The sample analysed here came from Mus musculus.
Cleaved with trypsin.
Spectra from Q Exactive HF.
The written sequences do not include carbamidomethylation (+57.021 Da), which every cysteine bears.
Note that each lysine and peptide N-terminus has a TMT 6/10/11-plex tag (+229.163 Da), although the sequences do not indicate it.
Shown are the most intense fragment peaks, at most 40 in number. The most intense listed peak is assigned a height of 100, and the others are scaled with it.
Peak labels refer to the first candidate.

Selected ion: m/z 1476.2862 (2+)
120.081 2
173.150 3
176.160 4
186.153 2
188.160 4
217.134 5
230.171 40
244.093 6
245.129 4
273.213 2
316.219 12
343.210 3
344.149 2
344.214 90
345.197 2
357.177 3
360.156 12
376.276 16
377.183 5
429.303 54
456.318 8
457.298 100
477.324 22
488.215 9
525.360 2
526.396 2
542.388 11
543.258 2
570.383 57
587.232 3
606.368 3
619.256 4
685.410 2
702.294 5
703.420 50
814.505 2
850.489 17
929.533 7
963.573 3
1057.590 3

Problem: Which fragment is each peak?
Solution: y1 +K 376.276, y2 +T 477.324, y3 +E 606.368, y4 +P 703.420, y5 +F 850.489, y6 +I 963.573, b1 +N 344.214, b2 +I 457.298, b3 +I 570.383, b5 +PF 814.505, b6 +D 929.533, b7 +Q 1057.590, y4-H2O 685.410, a1 316.219, a2 429.303, a3 542.388, int(PF-CO) 217.134, int(DQ) 244.093, int(PF) 245.129, int(LNE) 357.177, int(PFD) 360.156, int(PFDQ) 488.215, int(PFDQM) 619.256, Imm-F 120.081, tag ion 230.171

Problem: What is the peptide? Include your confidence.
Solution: NIIPFDQMTIDDLNEIFPETK 99%

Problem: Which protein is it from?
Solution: ATP synthase peripheral stalk subunit d, mitochondrial (Atp5pd, Q9DCX2), residues 124 to 144.

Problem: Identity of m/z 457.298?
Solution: m/z 457.298 corresponds to b2, i.e. the first 2 residues (NI), charge 1+.

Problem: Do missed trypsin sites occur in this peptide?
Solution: No missed sites.

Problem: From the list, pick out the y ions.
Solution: y1, y2, y3, y4, y5 and y6.